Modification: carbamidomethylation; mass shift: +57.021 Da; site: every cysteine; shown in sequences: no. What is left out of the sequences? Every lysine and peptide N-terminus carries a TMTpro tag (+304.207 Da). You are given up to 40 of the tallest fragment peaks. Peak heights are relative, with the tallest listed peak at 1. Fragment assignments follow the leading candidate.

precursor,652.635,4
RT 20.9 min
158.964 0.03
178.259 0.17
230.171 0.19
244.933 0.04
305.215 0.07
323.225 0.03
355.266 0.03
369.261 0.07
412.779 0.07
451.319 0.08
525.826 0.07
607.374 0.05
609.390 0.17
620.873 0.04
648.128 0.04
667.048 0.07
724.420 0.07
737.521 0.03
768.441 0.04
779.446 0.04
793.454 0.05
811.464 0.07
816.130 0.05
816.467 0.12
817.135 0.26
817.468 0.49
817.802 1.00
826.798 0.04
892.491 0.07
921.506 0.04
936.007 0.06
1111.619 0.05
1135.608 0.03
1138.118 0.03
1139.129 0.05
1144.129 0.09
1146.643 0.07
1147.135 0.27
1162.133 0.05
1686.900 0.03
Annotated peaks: y(1) +K 451.319; y(3) +GT 609.390; y(4) +D 724.420; y(6)^2+ +GK 607.374; y(9)^2+ +NTE 779.446; y(10) +E 1686.900; y(11)^2+ +P 892.491; y(12)^2+ +S 936.007; b(1) +K 737.521; b(1)^2+ 369.261; b(2)^2+ +S 412.779; b(4)^2+ +PE 525.826; b(10)^3+ 667.048; precursor-18^4+ 648.128; intact tag 305.215
Possible sequences:
1. KSPENTEGKDGTK (prob. 99%)
Molecular formula: C88[13C]28H195N21[15N]8O36
Calculated monoisotopic mass: 2606.5022 Da
Matched intensity: 23%
Backbone bonds with an ion: 8 of 12
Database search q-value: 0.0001
Protein: High mobility group nucleosome-binding domain-containing protein 3 (Hmgn3, Q9DCB1)
Taxon: Mus musculus

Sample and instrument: The sample under study is from Mus musculus. The sample: material: heart. Protein cleavage by trypsin. Spectra were recorded on Orbitrap Fusion Lumos using HCD fragmentation.